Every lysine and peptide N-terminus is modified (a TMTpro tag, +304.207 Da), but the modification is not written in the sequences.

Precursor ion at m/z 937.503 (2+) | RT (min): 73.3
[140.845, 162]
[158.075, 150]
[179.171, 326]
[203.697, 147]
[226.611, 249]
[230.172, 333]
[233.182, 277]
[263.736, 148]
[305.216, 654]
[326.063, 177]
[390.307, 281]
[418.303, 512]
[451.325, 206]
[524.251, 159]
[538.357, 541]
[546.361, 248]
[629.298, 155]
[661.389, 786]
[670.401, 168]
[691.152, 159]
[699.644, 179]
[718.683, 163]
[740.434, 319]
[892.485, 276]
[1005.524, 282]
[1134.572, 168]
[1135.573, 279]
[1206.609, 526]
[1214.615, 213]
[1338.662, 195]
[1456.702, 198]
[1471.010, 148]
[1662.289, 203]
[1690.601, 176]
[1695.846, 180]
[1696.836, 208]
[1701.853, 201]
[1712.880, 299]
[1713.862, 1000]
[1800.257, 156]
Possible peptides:
1) LQDTENEAMSK, probability 99%
Monoisotopic mass: 1872.9748 Da; Bond coverage: 7 of 10; Protein match: Formin-like protein 2 (Fmnl2, A2APV2); Position in protein: 409-419
Peaks accounted for: 305.216: tag ion, 390.307: a1, 418.303: b1, 451.325: y1, 538.357: y2, 546.361: b2, 661.389: b3, 740.434: y4, 1005.524: b6, 1134.572: b7, 1456.702: y10

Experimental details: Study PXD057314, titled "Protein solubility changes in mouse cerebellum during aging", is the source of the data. The sample derives from Mus musculus. Recorded for this sample: run type: fraction series; material: cerebellum; fraction: 54. The peptides result from digestion with trypsin. Instrument and fragmentation method: Orbitrap Exploris 480, HCD.